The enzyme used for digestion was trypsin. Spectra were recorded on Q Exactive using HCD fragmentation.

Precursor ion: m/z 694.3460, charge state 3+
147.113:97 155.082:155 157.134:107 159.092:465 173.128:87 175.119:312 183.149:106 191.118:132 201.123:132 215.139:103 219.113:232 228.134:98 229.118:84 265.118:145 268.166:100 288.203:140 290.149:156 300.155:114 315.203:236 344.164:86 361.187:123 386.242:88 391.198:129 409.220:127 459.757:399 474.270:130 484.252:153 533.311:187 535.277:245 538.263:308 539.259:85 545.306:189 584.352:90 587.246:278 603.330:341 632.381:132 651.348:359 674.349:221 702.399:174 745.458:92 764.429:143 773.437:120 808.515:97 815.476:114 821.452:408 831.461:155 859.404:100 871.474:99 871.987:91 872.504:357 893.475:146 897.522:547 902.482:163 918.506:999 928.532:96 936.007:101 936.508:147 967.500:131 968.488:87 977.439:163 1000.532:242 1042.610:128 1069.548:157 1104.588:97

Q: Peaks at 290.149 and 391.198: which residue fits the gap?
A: The distance between the peaks is 101.049, which fits the residue mass of threonine (T), 101.048.

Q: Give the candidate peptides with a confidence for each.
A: FAATPVM(+15.99)QDWPGLIEAYR, 99%

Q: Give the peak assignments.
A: y1+ (175.119), y3+ (409.220), y4+ (538.263), y5+ (651.348), y6+ (764.429), y7+ (821.452), y8+ (918.506), y8++ (459.757), y9+ (1104.588), b2+ (219.113), b3+ (290.149), b4+ (391.198), b9+ (977.439), a2+ (191.118), int(PGL) (268.166), int(PVM(+15.99)) (344.164), int(PVM(+15.99)QD) (587.246), immonium W (159.092)

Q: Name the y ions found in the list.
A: y1, y3, y4, y5, y6, y7, y8 and y9.

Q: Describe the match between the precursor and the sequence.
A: A theoretical m/z of 694.3435 puts the error at +3.5 ppm.

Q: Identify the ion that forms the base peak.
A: m/z 918.506 is y8+: the last 8 residues (PGLIEAYR), charge 1+.